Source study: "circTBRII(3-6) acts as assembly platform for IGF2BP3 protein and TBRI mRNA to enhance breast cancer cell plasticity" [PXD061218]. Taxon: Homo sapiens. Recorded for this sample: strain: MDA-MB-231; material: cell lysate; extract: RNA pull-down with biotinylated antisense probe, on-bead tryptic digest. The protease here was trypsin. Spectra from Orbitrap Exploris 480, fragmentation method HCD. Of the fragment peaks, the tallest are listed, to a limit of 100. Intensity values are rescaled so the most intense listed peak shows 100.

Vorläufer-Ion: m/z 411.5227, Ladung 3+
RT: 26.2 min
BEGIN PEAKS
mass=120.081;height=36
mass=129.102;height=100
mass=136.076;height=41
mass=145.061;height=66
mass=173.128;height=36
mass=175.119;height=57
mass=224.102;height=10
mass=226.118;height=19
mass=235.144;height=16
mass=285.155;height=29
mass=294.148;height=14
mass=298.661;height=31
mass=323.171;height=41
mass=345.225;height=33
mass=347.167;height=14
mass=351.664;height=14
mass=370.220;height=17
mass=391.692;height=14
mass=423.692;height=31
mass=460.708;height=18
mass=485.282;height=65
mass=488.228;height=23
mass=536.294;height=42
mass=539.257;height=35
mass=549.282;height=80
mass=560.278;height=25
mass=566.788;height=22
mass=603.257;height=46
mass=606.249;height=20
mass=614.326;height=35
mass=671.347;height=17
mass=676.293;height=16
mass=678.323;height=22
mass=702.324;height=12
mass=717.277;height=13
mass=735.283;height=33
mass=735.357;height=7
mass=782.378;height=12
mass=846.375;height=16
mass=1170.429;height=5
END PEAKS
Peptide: EGTVGSVDGHM[+15.9949]K
Estimated probability: 90%
PTMs: oxidation on M11
Chemical formula: C49H81N15O20S
Monoisotopic mass: 1231.5503 Da
Source protein: DNA-directed RNA polymerase III subunit RPC6 (POLR3F, Q9H1D9)
Position in protein: 257-268
Organism: Homo sapiens
Observed mass: 1231.546 Da
Order not shown by the fragments: E1-V4, G5-S6, G9-H10, M11-K12
Assigned peaks:
ion	m/z
y1-H2O	129.102
y2	294.148
y6++	351.664
y8-CH4SO++	391.692
y8++	423.692
y4	488.228
y5-CH4SO	539.257
y5	603.257
y6	702.324
y8-CH4SO	782.378
y8	846.375